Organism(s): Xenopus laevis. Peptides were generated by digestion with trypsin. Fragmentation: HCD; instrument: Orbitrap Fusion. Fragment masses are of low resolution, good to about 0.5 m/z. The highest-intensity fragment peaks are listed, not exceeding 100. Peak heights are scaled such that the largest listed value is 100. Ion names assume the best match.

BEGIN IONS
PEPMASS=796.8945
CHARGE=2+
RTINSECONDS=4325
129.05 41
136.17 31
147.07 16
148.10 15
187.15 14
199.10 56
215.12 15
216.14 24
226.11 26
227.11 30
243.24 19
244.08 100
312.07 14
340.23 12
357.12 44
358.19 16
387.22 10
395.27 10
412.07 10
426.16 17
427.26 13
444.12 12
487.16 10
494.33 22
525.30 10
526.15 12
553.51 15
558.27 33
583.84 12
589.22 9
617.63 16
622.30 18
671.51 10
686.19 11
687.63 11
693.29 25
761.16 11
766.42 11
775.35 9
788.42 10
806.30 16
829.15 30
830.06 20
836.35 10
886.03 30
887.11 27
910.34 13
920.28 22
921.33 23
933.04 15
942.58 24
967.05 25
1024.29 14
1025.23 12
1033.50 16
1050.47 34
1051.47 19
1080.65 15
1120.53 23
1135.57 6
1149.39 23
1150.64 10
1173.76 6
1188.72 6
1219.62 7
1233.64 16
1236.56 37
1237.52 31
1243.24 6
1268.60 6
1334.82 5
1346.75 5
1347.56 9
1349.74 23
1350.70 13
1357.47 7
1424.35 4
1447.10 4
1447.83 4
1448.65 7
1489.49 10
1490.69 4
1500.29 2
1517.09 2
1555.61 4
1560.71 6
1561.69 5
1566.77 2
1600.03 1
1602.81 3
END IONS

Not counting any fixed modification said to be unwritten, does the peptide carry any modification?
Nope.

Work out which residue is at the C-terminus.
K (lysine).

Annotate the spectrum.
y1 +K = 147.07 | y4 +FEA = 494.33 | y5 +Q = 622.30 | y6 +A = 693.29 | y7 +L = 806.30 | y8 +D = 921.33 | y9 +E = 1050.47 | y10 +V = 1149.39 | y11 +S = 1236.56 | y12 +L = 1349.74 | b2 +NE = 244.08 | b3 +L = 357.12 | b4 +S = 444.12 | y1-18 = 129.05 | y11-17 = 1219.62 | b2-18 = 226.11 | b2-17 = 227.11 | b3-17 = 340.23 | b4-18 = 426.16 | b5-18 = 525.30 | b5-17 = 526.15 | b12-18 = 1357.47 | a2 = 216.14 | a12 = 1347.56 | y9+i = 1051.47 | y11+i = 1237.52 | y12+i = 1350.70

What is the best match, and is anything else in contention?
- NELSVEDLAQFEAK, probability 99%

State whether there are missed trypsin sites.
Count: 0.

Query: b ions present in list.
b2, b3 and b4.